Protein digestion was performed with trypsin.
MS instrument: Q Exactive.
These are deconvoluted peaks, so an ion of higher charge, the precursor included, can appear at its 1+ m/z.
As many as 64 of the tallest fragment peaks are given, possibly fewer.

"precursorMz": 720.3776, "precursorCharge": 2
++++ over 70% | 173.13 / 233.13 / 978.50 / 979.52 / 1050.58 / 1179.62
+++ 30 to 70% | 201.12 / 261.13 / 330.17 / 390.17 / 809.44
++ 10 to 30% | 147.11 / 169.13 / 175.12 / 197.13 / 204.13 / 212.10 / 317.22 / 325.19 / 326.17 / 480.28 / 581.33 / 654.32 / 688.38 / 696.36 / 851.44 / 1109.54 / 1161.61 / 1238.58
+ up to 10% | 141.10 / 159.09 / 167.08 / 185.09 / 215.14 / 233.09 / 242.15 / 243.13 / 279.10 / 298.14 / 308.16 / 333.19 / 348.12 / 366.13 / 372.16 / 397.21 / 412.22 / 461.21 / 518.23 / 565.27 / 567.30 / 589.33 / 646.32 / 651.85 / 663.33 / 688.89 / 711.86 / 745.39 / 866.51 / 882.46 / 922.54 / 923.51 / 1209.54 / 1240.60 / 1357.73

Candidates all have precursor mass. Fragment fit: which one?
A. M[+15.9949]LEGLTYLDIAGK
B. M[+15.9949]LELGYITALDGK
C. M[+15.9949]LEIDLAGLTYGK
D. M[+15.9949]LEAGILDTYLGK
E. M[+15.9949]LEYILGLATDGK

M[+15.9949]LEAGILDTYLGK, listed as D. Matches (b and y ions) = 6 for A, 6 for B, 7 for C, 13 for D and 6 for E.

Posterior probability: 0.99
Fragment assignments: 147.11 -> y1, 197.13 -> b2-CH4SO, 204.13 -> y2, 215.14 -> int. LE-CO, 233.13 -> a2, 242.15 -> int. AGI, 243.13 -> int. LE, 261.13 -> b2, 317.22 -> y3, 326.17 -> b3-CH4SO, 330.17 -> int. LDT, 372.16 -> b3-H2O, 390.17 -> b3, 397.21 -> b4-CH4SO, 461.21 -> b4, 480.28 -> y4, 518.23 -> b5, 581.33 -> y5, 688.38 -> parent-CH4SO 2+, 696.36 -> y6, 711.86 -> parent-NH3 2+, 809.44 -> y7, 1050.58 -> y10, 1161.61 -> y11-H2O, 1179.62 -> y11